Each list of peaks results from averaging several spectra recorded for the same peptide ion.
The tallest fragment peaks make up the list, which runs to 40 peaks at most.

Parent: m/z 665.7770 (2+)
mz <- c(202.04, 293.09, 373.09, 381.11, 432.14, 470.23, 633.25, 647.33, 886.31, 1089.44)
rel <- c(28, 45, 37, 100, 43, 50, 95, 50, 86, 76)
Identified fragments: 381.11 y3, 886.31 y7
Putative IDs:
#1 AEDEYNDLM(+15.99)SK (weak, 60%)

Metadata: This one is from Zea mays. Fragmented by HCD. Fragment m/z values are accurate only to about 0.5.